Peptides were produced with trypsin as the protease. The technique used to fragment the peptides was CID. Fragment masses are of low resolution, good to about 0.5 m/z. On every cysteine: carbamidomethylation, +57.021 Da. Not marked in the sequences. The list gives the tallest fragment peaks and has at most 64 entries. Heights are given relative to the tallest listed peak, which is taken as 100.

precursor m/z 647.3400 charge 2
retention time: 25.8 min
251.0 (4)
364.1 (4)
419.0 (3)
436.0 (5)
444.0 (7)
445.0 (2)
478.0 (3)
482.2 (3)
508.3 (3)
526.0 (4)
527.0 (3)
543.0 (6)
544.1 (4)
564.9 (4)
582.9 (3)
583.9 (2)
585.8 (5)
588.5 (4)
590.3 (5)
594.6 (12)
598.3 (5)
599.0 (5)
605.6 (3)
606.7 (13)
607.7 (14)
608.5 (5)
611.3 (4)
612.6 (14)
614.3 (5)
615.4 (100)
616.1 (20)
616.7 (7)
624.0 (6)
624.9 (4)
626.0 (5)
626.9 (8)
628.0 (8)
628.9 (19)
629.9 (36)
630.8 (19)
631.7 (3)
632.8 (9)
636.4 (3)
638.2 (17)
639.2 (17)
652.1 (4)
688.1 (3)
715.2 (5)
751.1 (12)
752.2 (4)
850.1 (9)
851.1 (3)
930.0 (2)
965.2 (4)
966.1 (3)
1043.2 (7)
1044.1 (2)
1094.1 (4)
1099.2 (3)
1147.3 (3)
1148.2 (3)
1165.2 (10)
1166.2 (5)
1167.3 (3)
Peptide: KAEDVVSSM(+15.99)LAK, probability 0.99
Molecular formula: C54H96N14O20S
Mass error: +0.7 ppm
Explained intensity: 21%
Backbone bonds with an ion: 6 of 11
Measured neutral mass: 1292.665 Da
Peak labels:
- y4, 478.0
- y6, 652.1
- y7, 751.1
- y8, 850.1
- y9, 965.2
- y11, 1165.2
- b4, 444.0
- b5, 543.0
- b5-NH3, 526.0
- precursor-H2O++, 638.2
- precursor-NH3++, 639.2
- b4 isotope, 445.0
- y7 isotope, 752.2
- y8 isotope, 851.1
- y9 isotope, 966.1
- y11 isotope, 1166.2